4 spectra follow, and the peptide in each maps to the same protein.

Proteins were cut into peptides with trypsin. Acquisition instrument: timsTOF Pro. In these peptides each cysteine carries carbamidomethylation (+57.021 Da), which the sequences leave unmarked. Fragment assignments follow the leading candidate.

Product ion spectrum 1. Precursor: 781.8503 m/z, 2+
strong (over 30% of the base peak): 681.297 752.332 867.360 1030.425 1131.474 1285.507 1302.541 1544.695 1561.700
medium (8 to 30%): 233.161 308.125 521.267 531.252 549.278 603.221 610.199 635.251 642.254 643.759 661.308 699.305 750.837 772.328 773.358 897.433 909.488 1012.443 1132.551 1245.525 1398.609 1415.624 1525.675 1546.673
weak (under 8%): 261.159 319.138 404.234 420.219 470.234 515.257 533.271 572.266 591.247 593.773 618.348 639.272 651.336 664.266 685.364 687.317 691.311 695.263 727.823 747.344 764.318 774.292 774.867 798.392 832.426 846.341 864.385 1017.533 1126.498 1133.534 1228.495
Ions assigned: 261.159 = b(2) | 420.219 = y(4) | 515.257 = b(5)-H2O | 521.267 = y(5) | 533.271 = b(5) | 664.266 = y(6)-NH3 | 681.297 = y(6) | 699.305 = y(13)-H2O^2 | 752.332 = y(7) | 864.385 = b(8)-H2O | 867.360 = y(8) | 1030.425 = y(9) | 1131.474 = y(10) | 1228.495 = y(11)-NH3 | 1245.525 = y(11) | 1285.507 = y(12)-NH3 | 1302.541 = y(12) | 1415.624 = y(13)
Ranking:
1) FLGNTYDACTTSGR (99%)

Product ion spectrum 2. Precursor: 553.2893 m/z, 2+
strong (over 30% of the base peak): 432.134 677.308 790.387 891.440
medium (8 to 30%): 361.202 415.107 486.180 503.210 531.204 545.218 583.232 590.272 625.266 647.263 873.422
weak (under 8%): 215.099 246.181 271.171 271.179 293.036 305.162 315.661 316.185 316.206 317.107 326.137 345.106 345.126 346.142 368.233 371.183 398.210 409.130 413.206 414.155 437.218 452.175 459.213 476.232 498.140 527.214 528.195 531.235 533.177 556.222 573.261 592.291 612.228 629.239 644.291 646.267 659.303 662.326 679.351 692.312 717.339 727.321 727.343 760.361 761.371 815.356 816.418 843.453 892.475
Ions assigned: 215.099 = internal DV | 246.181 = y(2) | 316.185 = b(3) | 317.107 = internal SND | 361.202 = y(3) | 432.134 = internal SNDD | 437.218 = y(8)-H2O^2 | 459.213 = y(4)-NH3 | 476.232 = y(4) | 590.272 = y(5) | 659.303 = y(6)-H2O | 677.308 = y(6) | 790.387 = y(7) | 873.422 = y(8)-H2O | 891.440 = y(8)
Ranking:
1) TLTLSNDDVK (99%)

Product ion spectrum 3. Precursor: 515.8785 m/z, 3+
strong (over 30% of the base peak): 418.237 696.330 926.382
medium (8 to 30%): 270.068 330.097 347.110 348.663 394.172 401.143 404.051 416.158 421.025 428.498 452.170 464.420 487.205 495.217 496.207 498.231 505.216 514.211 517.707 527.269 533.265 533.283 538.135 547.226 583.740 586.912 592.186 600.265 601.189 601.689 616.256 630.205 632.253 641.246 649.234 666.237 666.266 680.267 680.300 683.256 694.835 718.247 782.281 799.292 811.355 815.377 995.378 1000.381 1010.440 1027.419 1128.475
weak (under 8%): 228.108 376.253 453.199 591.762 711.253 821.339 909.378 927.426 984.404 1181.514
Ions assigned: 348.663 = y(5)^2 | 418.237 = y(3) | 505.216 = y(8)-H2O^2 | 514.211 = y(8)^2 | 533.265 = y(4) | 600.265 = y(10)^2 | 680.267 = y(11)^2 | 696.330 = y(5) | 811.355 = y(6) | 926.382 = y(7) | 1027.419 = y(8) | 1128.475 = y(9) | 1181.514 = y(10)-H2O
Ranking:
1) WCATTDDYDRDK (99%)

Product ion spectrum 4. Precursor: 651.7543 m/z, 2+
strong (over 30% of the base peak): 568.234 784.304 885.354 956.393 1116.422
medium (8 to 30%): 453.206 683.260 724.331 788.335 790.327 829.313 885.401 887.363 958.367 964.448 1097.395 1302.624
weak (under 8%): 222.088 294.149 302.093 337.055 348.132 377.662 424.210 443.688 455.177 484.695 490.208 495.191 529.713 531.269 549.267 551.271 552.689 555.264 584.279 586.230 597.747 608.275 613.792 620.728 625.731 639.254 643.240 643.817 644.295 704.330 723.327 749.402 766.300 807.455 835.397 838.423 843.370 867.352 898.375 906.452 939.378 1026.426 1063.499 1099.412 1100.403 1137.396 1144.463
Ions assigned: 453.206 = y(3) | 568.234 = y(4) | 643.240 = precursor-NH3^2 | 683.260 = y(5) | 766.300 = y(6)-H2O | 784.304 = y(6) | 867.352 = y(7)-H2O | 885.354 = y(7) | 956.393 = y(8) | 1116.422 = y(9)
Ranking:
1) WCATTDDYDR (99%)

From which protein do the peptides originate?
72 kDa type IV collagenase (LOC113106043, A0A6P6PP30, Carassius auratus).

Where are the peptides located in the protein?
WCATTDDYDR (316-325), WCATTDDYDRDK (316-327), FLGNTYDACTTSGR (355-368), TLTLSNDDVK (430-439).

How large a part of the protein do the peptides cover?
36 of 656 amino acid residues (5%).